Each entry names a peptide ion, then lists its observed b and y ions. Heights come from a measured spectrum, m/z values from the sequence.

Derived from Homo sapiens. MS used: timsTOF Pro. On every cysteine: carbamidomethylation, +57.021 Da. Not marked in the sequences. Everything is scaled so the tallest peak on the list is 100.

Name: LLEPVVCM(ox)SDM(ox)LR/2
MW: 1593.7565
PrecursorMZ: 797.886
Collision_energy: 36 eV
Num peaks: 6
356.218 100 b3
550.265 48 y4
552.339 27 b5
637.297 14 y5
784.333 77 y6
944.363 17 y7

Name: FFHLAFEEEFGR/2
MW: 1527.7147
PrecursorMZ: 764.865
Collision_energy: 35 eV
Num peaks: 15
295.144 47 b2
379.209 59 y3
432.203 79 b3
508.251 100 y4
545.287 48 b4
616.324 79 b5
637.294 75 y5
763.393 38 b6
766.337 47 y6
892.435 38 b7
913.405 99 y7
984.442 86 y8
1021.478 21 b8
1097.526 29 y9
1234.585 48 y10

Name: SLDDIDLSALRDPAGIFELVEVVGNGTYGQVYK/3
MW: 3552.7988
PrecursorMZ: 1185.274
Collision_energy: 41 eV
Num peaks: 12
594.325 64 y5
757.388 52 y6
858.436 59 y7
930.441 49 b9
964.984 68 b18^2+
1021.526 75 b19^2+
1036.539 78 y19^2+
1086.521 21 y10
1135.581 63 b21^2+
1185.590 51 y11
1199.627 100 b11
1652.849 71 b16

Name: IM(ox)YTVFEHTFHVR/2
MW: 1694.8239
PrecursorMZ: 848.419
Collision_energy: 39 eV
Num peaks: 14
261.127 69 b2
411.246 76 y3
424.190 16 b3
525.238 39 b4
558.315 47 y4
624.306 31 b5
659.362 29 y5
796.421 100 y6
925.464 59 y7
1072.532 50 y8
1138.524 32 b9
1171.601 19 y9
1272.648 42 y10
1435.712 33 y11

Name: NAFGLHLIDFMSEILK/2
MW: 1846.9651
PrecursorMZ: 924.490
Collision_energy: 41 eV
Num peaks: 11
260.197 72 y2
333.156 75 b3
589.356 73 y5
640.320 47 b6
753.404 56 b7
866.488 54 b8
867.464 94 y7
981.515 67 b9
982.491 22 y8
1095.575 100 y9
1345.718 26 y11

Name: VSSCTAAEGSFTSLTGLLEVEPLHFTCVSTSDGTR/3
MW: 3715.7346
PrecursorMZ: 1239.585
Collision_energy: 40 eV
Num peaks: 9
333.188 56 y3
677.292 60 b7
806.335 38 b8
863.356 33 b9
903.428 69 y16^2+
967.949 100 y17^2+
1024.491 42 y18^2+
1160.068 18 y21^2+
1456.211 37 y27^2+

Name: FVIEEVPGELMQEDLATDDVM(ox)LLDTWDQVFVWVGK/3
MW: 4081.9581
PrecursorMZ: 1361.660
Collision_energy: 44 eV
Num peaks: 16
303.203 100 y3
489.271 44 b4
489.282 21 y4
588.350 17 y5
618.313 24 b5
717.382 39 b6
735.419 45 y6
814.435 34 b7
834.487 18 y7
853.451 45 y14^2+
962.546 17 y8
1077.573 25 y9
1091.530 18 y18^2+
1234.114 15 y21^2+
1263.652 13 y10
1364.700 10 y11

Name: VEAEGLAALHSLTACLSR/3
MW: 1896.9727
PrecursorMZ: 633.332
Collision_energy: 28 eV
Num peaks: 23
300.155 33 b3
375.235 45 y3
429.198 55 b4
454.237 36 y8^2+
486.219 53 b5
496.264 39 b10^2+
535.266 59 y4
579.308 52 y10^2+
596.322 28 b12^2+
599.304 42 b6
606.303 23 y5
614.827 52 y11^2+
650.346 45 y12^2+
670.341 35 b7
706.888 42 y13^2+
707.350 39 y6
735.398 82 y14^2+
799.920 63 y15^2+
820.435 22 y7
835.438 100 y16^2+
899.959 45 y17^2+
907.467 45 y8
1044.526 21 y9

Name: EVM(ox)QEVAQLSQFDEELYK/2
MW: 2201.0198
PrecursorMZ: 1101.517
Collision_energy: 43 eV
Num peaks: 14
504.212 71 b4
552.303 36 y4
633.255 74 b5
681.345 100 y5
732.323 32 b6
796.372 61 y6
803.360 57 b7
931.419 32 b8
943.441 36 y7
1044.503 41 b9
1071.499 51 y8
1158.531 37 y9
1271.615 27 y10
1470.711 38 y12